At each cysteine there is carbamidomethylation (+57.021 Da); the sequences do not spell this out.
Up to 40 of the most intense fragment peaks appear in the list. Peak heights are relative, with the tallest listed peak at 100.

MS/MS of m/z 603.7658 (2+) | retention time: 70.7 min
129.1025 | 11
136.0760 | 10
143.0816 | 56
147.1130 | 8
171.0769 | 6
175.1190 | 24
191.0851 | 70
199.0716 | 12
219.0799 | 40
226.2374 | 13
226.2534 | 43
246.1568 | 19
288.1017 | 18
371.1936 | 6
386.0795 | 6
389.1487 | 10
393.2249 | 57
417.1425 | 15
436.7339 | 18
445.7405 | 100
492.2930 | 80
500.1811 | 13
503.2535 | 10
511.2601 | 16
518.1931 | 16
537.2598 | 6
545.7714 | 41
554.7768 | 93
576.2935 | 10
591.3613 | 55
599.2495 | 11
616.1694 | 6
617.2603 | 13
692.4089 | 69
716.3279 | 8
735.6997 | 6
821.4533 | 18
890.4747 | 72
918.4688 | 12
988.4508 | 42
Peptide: SMS[Phospho]ETVVFAR, probability 99%
Mods: phosphorylation on S3
Chemical formula: C48H80N13O19PS
Matched intensity: 73%
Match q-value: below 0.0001
Precursor neutral mass: 1205.517 Da
Fragment annotation:
129.1025 | 11 unassigned
136.0760 | 10 unassigned
143.0816 | 56 unassigned
147.1130 | 8 unassigned
171.0769 | 6 unassigned
175.1190 | 24 y1
191.0851 | 70 a2
199.0716 | 12 unassigned
219.0799 | 40 b2
226.2374 | 13 unassigned
226.2534 | 43 unassigned
246.1568 | 19 y2
288.1017 | 18 b3-H3PO4
371.1936 | 6 unassigned
386.0795 | 6 b3
389.1487 | 10 unassigned
393.2249 | 57 y3
417.1425 | 15 b4-H3PO4
436.7339 | 18 unassigned
445.7405 | 100 y8-H3PO4++
492.2930 | 80 y4
500.1811 | 13 unassigned
503.2535 | 10 unassigned
511.2601 | 16 y9-H3PO4++
518.1931 | 16 b5-H3PO4
537.2598 | 6 unassigned
545.7714 | 41 unassigned
554.7768 | 93 precursor-H3PO4++
576.2935 | 10 unassigned
591.3613 | 55 y5
599.2495 | 11 unassigned
616.1694 | 6 b5
617.2603 | 13 b6-H3PO4
692.4089 | 69 y6
716.3279 | 8 b7-H3PO4
735.6997 | 6 unassigned
821.4533 | 18 y7
890.4747 | 72 y8-H3PO4
918.4688 | 12 unassigned
988.4508 | 42 y8

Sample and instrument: Taxonomy: Arabidopsis thaliana. Experimental condition: strain: Col-0; genotype: wild type; material: shoot; treatment: abscisic acid (ABA); dose: 50 µM; time: 90 min; extract: phosphopeptide enrichment (HAMMOC). Digested with trypsin. Mass spectrometer: Q Exactive. Fragmentation method: HCD.